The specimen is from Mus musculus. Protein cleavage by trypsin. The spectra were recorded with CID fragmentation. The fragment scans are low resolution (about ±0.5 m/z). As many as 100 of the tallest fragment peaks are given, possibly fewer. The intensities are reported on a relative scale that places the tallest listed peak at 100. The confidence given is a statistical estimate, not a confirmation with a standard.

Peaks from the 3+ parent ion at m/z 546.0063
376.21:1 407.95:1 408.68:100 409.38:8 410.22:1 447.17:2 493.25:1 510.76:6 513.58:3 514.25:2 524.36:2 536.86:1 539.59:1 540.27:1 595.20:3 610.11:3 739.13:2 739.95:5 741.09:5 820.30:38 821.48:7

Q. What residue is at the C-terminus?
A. Lysine (K)

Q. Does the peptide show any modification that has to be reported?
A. Yes, list a TMT 6/10/11-plex tag on the N-terminus, a TMT 6/10/11-plex tag on K2 and a TMT 6/10/11-plex tag on K8.

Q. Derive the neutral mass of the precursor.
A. Applying (m/z − 1.00728) × 3 yields 1634.997 Da.

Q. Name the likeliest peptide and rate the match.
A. [TMT6plex]-NK[TMT6plex]DPLYAK[TMT6plex]
Assignment confidence: 99%

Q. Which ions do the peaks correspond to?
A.
610.11 → y3
820.30 → y5
408.68 → b3 2+
513.58 → b5 2+
595.20 → b6 2+
821.48 → y5 M+1

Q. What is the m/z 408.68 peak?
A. m/z 408.68 is b3 2+: the first 3 residues (NKD), charge 2+.